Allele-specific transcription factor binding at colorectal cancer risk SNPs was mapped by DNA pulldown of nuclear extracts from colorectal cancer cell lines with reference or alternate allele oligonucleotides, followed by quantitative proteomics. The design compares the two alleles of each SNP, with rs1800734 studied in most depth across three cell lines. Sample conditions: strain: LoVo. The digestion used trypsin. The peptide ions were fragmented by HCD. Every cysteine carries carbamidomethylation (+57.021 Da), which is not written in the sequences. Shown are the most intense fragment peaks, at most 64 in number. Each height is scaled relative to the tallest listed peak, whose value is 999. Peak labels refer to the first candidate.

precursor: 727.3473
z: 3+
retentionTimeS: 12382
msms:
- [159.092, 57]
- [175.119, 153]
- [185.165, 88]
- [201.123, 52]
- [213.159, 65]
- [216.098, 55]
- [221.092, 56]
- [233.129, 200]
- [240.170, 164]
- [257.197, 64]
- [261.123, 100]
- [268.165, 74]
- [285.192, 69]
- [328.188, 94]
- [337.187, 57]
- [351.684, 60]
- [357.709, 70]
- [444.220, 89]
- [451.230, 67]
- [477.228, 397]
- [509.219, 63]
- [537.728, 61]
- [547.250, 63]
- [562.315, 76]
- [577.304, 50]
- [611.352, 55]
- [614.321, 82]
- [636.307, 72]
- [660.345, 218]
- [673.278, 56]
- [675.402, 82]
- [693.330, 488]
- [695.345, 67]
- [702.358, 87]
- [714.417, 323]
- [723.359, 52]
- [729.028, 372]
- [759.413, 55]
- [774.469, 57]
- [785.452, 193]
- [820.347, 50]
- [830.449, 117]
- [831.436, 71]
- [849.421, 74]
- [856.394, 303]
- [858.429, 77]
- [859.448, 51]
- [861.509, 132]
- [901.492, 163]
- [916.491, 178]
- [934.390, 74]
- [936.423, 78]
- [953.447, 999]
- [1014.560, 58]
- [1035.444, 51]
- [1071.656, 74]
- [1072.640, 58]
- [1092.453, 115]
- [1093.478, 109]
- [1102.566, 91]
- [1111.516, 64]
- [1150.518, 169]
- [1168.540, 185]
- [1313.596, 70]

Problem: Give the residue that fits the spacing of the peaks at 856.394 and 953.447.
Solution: A residue mass of 97.053, that of proline (P), matches the observed gap of 97.053.

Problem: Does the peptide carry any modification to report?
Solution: Yes, the peptide is modified: carbamylation on the N-terminus.

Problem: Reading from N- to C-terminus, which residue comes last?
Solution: R, arginine.

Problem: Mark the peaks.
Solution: 175.119 = y1 +R, 451.230 = y3 +FE, 636.307 = y5 +GQ, 693.330 = y6 +G, 856.394 = y7 +Y, 953.447 = y8 +P, 477.228 = y8²⁺, 1111.516 = y10 +GT, 1168.540 = y11 +G, 285.192 = b2 +[+43.0058]-KL, 702.358 = b6, 351.684 = b6²⁺, 849.421 = b7 +F, 936.423 = y8-NH3, 1150.518 = y11-H2O, 1313.596 = y12-H2O, 268.165 = b2-NH3, 257.197 = a2, 201.123 = int LS, 216.098 = int GGT, 221.092 = int YG, 233.129 = int PY-CO, 261.123 = int PY

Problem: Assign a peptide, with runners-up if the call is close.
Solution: [+43.0058]-KLSVACFYGGTPYGGQFER
How sure: very high

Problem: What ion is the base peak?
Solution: You are looking at y8 at m/z 953.447, which corresponds to the last 8 residues (PYGGQFER), charge 1+.

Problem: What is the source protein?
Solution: Nucleolar RNA helicase 2 (DDX21, Q9NR30), residues 286 to 304.

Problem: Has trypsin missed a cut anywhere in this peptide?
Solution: 1 missed: after K1.

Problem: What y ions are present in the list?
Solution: y1, y3, y5, y6, y7, y8, y10 and y11.